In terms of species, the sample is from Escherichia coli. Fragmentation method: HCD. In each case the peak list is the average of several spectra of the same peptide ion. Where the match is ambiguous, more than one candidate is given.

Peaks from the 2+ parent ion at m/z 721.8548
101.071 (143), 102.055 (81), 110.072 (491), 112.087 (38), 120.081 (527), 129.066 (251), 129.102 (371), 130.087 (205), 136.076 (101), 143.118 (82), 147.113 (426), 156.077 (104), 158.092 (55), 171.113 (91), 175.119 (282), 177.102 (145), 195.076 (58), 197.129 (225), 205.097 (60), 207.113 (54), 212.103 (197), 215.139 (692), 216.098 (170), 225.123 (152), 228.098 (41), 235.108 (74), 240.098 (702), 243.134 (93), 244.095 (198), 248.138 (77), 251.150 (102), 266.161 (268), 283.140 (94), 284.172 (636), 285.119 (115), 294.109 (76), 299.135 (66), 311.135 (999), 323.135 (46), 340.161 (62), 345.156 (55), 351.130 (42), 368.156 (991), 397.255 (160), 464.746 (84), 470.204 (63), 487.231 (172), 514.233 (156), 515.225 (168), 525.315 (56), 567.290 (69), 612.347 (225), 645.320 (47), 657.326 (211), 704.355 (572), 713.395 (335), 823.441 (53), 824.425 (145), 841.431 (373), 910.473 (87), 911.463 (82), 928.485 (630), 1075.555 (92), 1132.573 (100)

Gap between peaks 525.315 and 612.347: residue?
The distance between the peaks is 87.032, which fits the residue mass of serine (S), 87.032.

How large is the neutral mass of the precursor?
Result 1441.695 Da; calc: (m/z − 1.00728) × 2.

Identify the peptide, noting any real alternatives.
Q[-17.0265]QAGFSQTSQIHK (99%)

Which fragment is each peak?
101.071 -> Imm-Q; 110.072 -> Imm-H; 120.081 -> Imm-F; 129.066 -> internal AG; 129.102 -> y1-H2O; 130.087 -> y1-NH3; 147.113 -> y1; 177.102 -> internal GF-CO; 205.097 -> internal GF; 207.113 -> internal FS-CO; 212.103 -> a2; 216.098 -> internal SQ; 235.108 -> internal FS; 240.098 -> b2; 251.150 -> internal IH; 266.161 -> y2-H2O; 283.140 -> a3; 284.172 -> y2; 294.109 -> b3-NH3; 311.135 -> b3; 340.161 -> a4; 351.130 -> b4-NH3; 368.156 -> b4; 397.255 -> y3; 464.746 -> y8++; 487.231 -> a5; 515.225 -> b5; 525.315 -> y4; 612.347 -> y5; 713.395 -> y6; 823.441 -> y7-H2O; 824.425 -> y7-NH3; 910.473 -> y8-H2O; 911.463 -> y8-NH3; 928.485 -> y8; 1075.555 -> y9; 1132.573 -> y10